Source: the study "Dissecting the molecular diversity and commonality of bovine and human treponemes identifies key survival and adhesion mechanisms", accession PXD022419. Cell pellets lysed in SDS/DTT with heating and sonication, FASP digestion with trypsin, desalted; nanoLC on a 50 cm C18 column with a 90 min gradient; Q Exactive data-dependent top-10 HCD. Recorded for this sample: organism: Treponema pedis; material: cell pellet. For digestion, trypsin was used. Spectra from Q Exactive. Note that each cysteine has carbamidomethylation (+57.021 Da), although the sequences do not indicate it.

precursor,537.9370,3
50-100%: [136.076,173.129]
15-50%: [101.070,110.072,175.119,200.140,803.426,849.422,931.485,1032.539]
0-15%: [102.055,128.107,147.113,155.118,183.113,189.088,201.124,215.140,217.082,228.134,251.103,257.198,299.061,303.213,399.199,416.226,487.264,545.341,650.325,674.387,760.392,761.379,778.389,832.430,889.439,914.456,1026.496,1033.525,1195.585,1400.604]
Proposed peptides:
  TVTDYTQEEIERK - high, 99%
Modified residues: none
Formula: C68H110N18O27
Theoretical neutral mass: 1610.7788 Da
Precursor mass error: +6.4 ppm
Share of listed intensity explained: 55%
Bond coverage: 9 of 12
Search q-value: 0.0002
Protein match: Elongation factor G (TPE_1984, S6A120)
Location: 46-58
Ions assigned: {"173.129": "a2", "136.076": "imm Y", "803.426": "y6", "101.070": "imm Q", "931.485": "y7", "1032.539": "y8", "217.082": "int TD", "201.124": "b2", "674.387": "y5", "545.341": "y4", "147.113": "y1", "183.113": "b2-H2O", "102.055": "imm E", "189.088": "int TD-CO", "1195.585": "y9", "914.456": "y7-NH3", "303.213": "y2"}
Likely also present: NIAQYAPGSR (2+), giving y1 175.119, b2 228.134, y4 416.226, y5 487.264, y6 650.325, y7 778.389, y8 849.422